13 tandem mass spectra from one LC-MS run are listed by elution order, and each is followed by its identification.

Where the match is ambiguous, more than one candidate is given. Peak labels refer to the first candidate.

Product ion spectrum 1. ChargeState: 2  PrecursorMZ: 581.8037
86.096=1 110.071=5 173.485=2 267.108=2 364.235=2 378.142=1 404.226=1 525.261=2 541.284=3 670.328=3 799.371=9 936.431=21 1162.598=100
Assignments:
  404.226 y4
  541.284 y5
  670.328 y6
  799.371 y7
  936.431 y8
  525.261 y9++
  364.235 b3
  1162.598 p
  86.096 Imm-L/I
  110.071 Imm-H
Sequence: LLHEEHSRAA (very strong)
Theoretical neutral mass: 1161.5891 Da
From protein: Collagen alpha-1(IV) chain (COL4A1, P02462)
Precursor neutral mass: 1161.593 Da
Stretches of unproven order: S7-A10

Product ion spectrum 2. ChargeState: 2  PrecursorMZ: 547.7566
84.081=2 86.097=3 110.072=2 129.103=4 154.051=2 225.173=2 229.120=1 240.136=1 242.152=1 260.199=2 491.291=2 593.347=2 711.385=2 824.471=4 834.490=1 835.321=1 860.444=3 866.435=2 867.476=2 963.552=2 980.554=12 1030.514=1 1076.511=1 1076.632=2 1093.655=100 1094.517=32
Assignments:
  260.199 y2
  860.444 y7
  835.321 b7
  84.081 Imm-K-NH3
  86.097 Imm-L/I
Sequence: SM[Oxidation]DDEIQKL (strong)
Theoretical neutral mass: 1093.4961 Da
From protein: Glutamine--fructose-6-phosphate aminotransferase [isomerizing] 1 (GFPT1, Q06210)
Precursor neutral mass: 1093.499 Da
Stretches of unproven order: S1-M2, D3-Q7, K8-L9

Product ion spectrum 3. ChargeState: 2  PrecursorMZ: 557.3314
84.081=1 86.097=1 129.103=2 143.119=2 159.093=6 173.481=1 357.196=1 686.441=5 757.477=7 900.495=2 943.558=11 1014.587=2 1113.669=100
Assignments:
  686.441 y6
  757.477 y7
  943.558 y8
  357.196 b3
  143.119 a2
  84.081 Imm-K-NH3
  86.097 Imm-L/I
  159.093 Imm-W
Sequence: AVWAKGIRNV (strong)
Theoretical neutral mass: 1112.6455 Da
From protein: Large ribosomal subunit protein eL31 (RPL31, P62899)
Precursor neutral mass: 1112.648 Da
Stretches of unproven order: A1-V2, K5-V10

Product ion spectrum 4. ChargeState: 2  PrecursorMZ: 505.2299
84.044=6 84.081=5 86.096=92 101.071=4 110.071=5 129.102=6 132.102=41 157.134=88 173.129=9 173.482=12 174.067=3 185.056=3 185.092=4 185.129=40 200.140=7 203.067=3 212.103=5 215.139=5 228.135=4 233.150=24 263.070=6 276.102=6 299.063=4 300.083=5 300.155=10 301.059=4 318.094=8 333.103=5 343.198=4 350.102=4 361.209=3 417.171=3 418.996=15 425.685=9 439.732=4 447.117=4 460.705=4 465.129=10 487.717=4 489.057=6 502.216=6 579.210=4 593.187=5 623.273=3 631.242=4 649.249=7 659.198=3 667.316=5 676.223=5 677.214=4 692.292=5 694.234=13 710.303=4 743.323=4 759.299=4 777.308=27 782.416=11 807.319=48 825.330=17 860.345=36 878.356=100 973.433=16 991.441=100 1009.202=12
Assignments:
  132.102 y1
  233.150 y2
  361.209 y3
  623.273 y5
  710.303 y6
  825.330 y7
  185.129 b2
  300.155 b3
  502.216 b5
  649.249 b6
  777.308 b7
  878.356 b8
  215.139 y2-H2O
  343.198 y3-H2O
  692.292 y6-H2O
  807.319 y7-H2O
  631.242 b6-H2O
  759.299 b7-H2O
  860.345 b8-H2O
  157.134 a2
  185.056 DS-H2O internal
  203.067 DS internal
  263.070 DM[Oxidation] internal
  276.102 M[Oxidation]Q internal
  300.083 DSD-H2O internal
  318.094 DSD internal
  350.102 SDM[Oxidation] internal
  465.129 DSDM[Oxidation] internal
  84.044 Imm-Q-NH3
  86.096 Imm-L/I
  101.071 Imm-Q
Sequence: ALDSDM[Oxidation]QTL (very strong)
Theoretical neutral mass: 1008.4434 Da
From protein: Vacuolar protein sorting-associated protein 51 homolog (VPS51, Q9UID3)
Precursor neutral mass: 1008.445 Da
Stretches of unproven order: A1-L2

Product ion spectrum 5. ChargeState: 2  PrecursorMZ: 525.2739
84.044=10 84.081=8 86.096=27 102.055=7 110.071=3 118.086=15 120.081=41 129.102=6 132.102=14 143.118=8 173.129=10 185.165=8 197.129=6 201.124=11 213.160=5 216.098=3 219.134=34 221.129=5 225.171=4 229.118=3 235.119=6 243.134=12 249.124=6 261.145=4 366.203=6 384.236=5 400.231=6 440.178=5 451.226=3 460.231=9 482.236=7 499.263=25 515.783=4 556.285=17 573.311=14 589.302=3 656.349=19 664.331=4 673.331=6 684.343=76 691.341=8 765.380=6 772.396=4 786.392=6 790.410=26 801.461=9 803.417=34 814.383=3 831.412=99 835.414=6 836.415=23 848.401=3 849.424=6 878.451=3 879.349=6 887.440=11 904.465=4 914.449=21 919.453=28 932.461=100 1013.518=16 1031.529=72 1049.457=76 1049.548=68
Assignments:
  118.086 y1
  219.134 y2
  366.203 y3
  384.236 b3
  499.263 b4
  556.285 b5
  684.343 b6
  831.412 b7
  932.461 b8
  201.124 y2-H2O
  482.236 b4-NH3
  814.383 b7-NH3
  914.449 b8-H2O
  656.349 a6
  803.417 a7
  904.465 a8
  221.129 FT-CO internal
  249.124 FT internal
  84.044 Imm-Q-NH3
  86.096 Imm-L/I
  120.081 Imm-F
Sequence: RLNDGQFTV (very strong)
Theoretical neutral mass: 1048.5302 Da
Precursor neutral mass: 1048.533 Da
Stretches of unproven order: R1-N3

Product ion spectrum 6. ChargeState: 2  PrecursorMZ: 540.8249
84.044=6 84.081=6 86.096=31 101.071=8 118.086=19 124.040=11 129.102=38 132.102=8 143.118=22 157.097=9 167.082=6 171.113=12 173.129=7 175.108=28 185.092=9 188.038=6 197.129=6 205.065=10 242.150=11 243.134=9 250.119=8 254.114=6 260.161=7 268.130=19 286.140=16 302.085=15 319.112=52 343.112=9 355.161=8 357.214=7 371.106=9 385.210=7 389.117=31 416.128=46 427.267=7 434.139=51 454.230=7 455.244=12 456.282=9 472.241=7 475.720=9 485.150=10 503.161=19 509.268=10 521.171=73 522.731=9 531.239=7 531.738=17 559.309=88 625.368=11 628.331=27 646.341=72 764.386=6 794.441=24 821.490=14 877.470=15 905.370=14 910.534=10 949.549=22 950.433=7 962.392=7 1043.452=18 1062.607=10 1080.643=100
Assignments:
  132.102 y1
  260.161 y2
  456.282 y4
  910.534 y8
  171.113 b2
  427.267 b4
  625.368 b6
  821.490 b8
  949.549 b9
  242.150 y2-H2O
  243.134 y2-NH3
  143.118 a2
  1080.643 p
  84.044 Imm-Q-NH3
  84.081 Imm-K-NH3
  86.096 Imm-L/I
  101.071 Imm-Q
Sequence: GLKQPTPVQL (strong)
Theoretical neutral mass: 1079.6339 Da
From protein: Probable ATP-dependent RNA helicase DDX49 (DDX49, Q9Y6V7)
Precursor neutral mass: 1079.635 Da
Stretches of unproven order: G1-L2, K3-Q4, P5-T6, P7-V8

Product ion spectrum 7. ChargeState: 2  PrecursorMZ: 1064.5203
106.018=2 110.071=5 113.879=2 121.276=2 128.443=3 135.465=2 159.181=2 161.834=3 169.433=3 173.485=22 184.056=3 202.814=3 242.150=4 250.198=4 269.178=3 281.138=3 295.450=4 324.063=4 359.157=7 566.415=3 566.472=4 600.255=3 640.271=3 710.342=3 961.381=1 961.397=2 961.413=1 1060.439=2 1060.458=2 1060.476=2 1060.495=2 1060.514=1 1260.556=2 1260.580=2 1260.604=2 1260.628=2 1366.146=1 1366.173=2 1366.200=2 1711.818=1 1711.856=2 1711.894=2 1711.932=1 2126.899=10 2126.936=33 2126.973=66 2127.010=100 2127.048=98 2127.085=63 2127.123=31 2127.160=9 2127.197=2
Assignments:
  359.157 y3
  640.271 y6
  961.397 y9
  1060.476 y10
  1260.580 y12
  242.150 b2
  110.071 Imm-H
Sequence: LQQEQLQTVVGTYHGSPDQ (strong)
Theoretical neutral mass: 2127.0233 Da
From protein: Caprin-1 (CAPRIN1, Q14444)
Precursor neutral mass: 2127.026 Da
Stretches of unproven order: L1-Q2, Q3-Q7, T8-V9, G11-Y13, H14-S16, P17-Q19

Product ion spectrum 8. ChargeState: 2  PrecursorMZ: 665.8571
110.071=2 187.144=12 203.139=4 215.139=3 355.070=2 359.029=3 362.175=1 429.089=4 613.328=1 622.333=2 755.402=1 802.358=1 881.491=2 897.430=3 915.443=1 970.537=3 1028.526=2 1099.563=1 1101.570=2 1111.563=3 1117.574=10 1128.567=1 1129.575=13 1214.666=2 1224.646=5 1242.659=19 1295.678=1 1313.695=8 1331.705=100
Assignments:
  203.139 y2
  755.402 y7
  215.139 b2
  362.175 b3
  1128.567 b10
  187.144 a2
  110.071 Imm-H
Sequence: TLM[Oxidation]TLNTHSLLA (strong)
Theoretical neutral mass: 1329.6962 Da
From protein: NADH-ubiquinone oxidoreductase chain 4L (MT-ND4L, P03901)
Precursor neutral mass: 1329.700 Da
Stretches of unproven order: T1-L2, T4-L5, N6-L10, L11-A12

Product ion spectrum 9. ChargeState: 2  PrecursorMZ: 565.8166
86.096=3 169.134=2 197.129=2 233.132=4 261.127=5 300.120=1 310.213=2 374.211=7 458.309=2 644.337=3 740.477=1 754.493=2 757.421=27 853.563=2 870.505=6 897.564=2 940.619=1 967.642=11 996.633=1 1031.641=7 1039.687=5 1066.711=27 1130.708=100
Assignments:
  458.309 y4
  757.421 y7
  870.505 y8
  261.127 b2
  374.211 b3
  197.129 b2-CH4SO
  310.213 b3-CH4SO
  233.132 a2
  300.120 PSD internal
  86.096 Imm-L/I
Sequence: M[Oxidation]LLPSDVARL (strong)
Theoretical neutral mass: 1129.6165 Da
From protein: Protein NPAT (NPAT, Q14207)
Precursor neutral mass: 1129.619 Da
Stretches of unproven order: M1-L2, P4-D6, V7-L10

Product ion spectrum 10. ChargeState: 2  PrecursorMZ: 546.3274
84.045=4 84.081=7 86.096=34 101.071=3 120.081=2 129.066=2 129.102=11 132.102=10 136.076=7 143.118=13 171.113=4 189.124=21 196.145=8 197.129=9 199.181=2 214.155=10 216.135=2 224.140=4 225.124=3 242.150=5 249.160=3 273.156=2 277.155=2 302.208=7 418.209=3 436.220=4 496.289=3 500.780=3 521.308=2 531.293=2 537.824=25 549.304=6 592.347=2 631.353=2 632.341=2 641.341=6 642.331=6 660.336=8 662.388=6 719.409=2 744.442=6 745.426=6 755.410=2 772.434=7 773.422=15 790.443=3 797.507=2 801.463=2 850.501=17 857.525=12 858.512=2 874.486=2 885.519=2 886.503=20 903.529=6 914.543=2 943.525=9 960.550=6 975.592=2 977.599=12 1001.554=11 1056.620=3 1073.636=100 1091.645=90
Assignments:
  132.102 y1
  189.124 y2
  302.208 y3
  850.501 y8
  242.150 b2
  790.443 b7
  903.529 b8
  960.550 b9
  171.113 y2-H2O
  224.140 b2-H2O
  225.124 b2-NH3
  496.289 b5-H2O
  660.336 b6-NH3
  772.434 b7-H2O
  773.422 b7-NH3
  885.519 b8-H2O
  886.503 b8-NH3
  943.525 b9-NH3
  101.071 a1
  214.155 a2
  1091.645 p
  273.156 GSK internal
  436.220 GSKY internal
  84.045 Imm-Q-NH3
  84.081 Imm-K-NH3
  86.096 Imm-L/I
  136.076 Imm-Y
Sequence: QLGSKYILGI (strong)
Theoretical neutral mass: 1090.6386 Da
From protein: 3-hydroxy-3-methylglutaryl-coenzyme A reductase (HMGCR, P04035)
Precursor neutral mass: 1090.640 Da
Stretches of unproven order: Q1-L2, G3-I7

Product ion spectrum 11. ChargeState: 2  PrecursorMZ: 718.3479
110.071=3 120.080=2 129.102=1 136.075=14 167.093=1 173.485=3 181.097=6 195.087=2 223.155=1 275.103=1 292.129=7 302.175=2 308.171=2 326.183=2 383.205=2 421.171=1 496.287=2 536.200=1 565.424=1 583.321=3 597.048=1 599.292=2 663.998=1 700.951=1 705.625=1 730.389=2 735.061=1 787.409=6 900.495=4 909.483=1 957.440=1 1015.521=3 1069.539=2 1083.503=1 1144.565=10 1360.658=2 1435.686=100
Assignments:
  326.183 y3
  383.205 y4
  496.287 y5
  583.321 y6
  730.389 y7
  787.409 y8
  900.495 y9
  1015.521 y10
  1144.565 y11
  292.129 b2
  421.171 b3
  536.200 b4
  1360.658 b12
  308.171 y3-H2O
  275.103 b2-NH3
  1435.686 p
  110.071 Imm-H
  120.080 Imm-F
  136.075 Imm-Y
Sequence: YQEDLGFSLGHLG (very strong)
Theoretical neutral mass: 1434.6779 Da
From protein: U4/U6 small nuclear ribonucleoprotein Prp31 (PRPF31, Q8WWY3)
Precursor neutral mass: 1434.681 Da
Stretches of unproven order: Y1-Q2, H11-L12

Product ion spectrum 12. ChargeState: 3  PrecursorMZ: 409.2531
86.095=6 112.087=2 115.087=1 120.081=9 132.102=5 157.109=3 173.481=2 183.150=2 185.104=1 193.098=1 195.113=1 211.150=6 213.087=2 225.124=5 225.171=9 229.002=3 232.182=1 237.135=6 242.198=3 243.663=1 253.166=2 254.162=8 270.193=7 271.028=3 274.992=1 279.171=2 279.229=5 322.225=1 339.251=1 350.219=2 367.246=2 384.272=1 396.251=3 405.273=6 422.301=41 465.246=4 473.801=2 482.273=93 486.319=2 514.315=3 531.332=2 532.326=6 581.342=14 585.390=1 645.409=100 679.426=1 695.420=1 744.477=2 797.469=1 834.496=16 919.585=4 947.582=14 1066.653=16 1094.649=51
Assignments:
  132.102 y1
  279.171 y2
  645.409 y5
  744.477 y6
  270.193 b2
  367.246 b3
  482.273 b4
  581.342 b5
  834.496 b7
  947.582 b8
  1094.649 b9
  531.332 y4-NH3
  253.166 b2-NH3
  350.219 b3-NH3
  465.246 b4-NH3
  242.198 a2
  339.251 a3
  919.585 a8
  1066.653 a9
  213.087 PD internal
  254.162 PR internal
  514.315 PRIF internal
  86.095 Imm-L/I
  112.087 Imm-R-NH3
  120.081 Imm-F
Sequence: RLPDVPRIFL (very strong)
Theoretical neutral mass: 1224.7343 Da
From protein: Solute carrier family 67 member A1 (SLC67A1, Q96BI1)
Precursor neutral mass: 1224.737 Da
Stretches of unproven order: R1-L2, P6-R7

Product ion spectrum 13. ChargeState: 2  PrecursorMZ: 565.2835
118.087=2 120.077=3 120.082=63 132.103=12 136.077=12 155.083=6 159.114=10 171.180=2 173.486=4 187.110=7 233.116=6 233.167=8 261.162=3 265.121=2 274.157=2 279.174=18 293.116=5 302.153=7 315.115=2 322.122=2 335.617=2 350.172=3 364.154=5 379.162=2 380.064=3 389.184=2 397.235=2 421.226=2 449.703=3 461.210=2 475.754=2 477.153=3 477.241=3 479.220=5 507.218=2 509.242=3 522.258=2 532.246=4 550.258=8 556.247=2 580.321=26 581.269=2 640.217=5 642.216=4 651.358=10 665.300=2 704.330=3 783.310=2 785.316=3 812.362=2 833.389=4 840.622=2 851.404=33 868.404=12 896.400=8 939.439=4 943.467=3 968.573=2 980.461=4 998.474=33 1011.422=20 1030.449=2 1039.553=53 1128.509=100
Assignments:
  132.103 y1
  279.174 y2
  580.321 y5
  651.358 y6
  943.467 y8
  187.110 b2
  350.172 b3
  479.220 b4
  550.258 b5
  704.330 b7
  851.404 b8
  998.474 b9
  261.162 y2-H2O
  461.210 b4-H2O
  532.246 b5-H2O
  833.389 b8-H2O
  980.461 b9-H2O
  159.114 a2
  522.258 a5
  155.083 PG internal
  265.121 YE-CO internal
  293.116 YE internal
  302.153 PGF internal
  364.154 YEA internal
  120.082 Imm-F
  136.077 Imm-Y
Sequence: SVYEAPGFFL (very strong)
Theoretical neutral mass: 1128.5492 Da
From protein: 5'(3')-deoxyribonucleotidase, cytosolic type (NT5C, Q8TCD5)
Precursor neutral mass: 1128.552 Da
Stretches of unproven order: S1-V2, P6-G7

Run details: The sample analysed here came from Homo sapiens. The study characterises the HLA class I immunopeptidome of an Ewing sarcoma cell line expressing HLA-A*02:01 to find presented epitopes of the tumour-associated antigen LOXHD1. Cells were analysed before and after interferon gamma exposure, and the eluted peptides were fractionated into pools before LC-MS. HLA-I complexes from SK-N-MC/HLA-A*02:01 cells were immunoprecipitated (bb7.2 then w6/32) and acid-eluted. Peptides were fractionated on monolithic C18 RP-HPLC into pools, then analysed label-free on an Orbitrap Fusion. Conditions of this sample: run type: fraction series; strain: SK-N-MC expressing HLA-A*02:01; material: cells; health: Ewing sarcoma; treatment: untreated; extract: HLA class I peptides (bb7.2 immunoprecipitation); fraction: 8. The analysis was done without digesting the sample with a protease. Recorded on Orbitrap Fusion.